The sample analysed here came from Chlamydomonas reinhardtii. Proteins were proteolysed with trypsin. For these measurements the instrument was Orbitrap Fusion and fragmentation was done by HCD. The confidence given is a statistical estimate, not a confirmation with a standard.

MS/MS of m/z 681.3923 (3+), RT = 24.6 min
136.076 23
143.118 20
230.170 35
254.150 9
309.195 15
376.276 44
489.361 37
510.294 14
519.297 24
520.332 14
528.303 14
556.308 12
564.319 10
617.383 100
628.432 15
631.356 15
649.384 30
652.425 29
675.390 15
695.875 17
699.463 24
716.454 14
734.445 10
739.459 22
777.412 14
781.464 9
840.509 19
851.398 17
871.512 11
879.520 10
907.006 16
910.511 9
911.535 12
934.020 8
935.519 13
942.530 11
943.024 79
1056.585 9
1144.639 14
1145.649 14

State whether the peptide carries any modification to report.
Yep: a TMT 6/10/11-plex tag on the N-terminus, a TMT 6/10/11-plex tag on K5 and a TMT 6/10/11-plex tag on K11.

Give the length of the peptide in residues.
11 residues in total.

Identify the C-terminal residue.
K = lysine.

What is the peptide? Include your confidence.
1. [+229.1629]-SEESK[+229.1629]LEEYIK[+229.1629]: 0.99

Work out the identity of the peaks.
376.276 y1, 489.361 y2, 230.170 intact tag, 652.425 y3, 136.076 imm. Y, 695.875 b8^2, 675.390 p-H2O^3, 631.356 b7^2, 510.294 b5^2, 777.412 b9^2, 734.445 y8^2, 781.464 y4, 910.511 y5

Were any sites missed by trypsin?
Missed after K5; count 1.

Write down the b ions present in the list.
b5, b7, b8 and b9.

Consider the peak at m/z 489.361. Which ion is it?
The ion y2 gives the peak at m/z 489.361; it corresponds to the last 2 residues (IK), charge 1+.

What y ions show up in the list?
y1, y2, y3, y4, y5 and y8.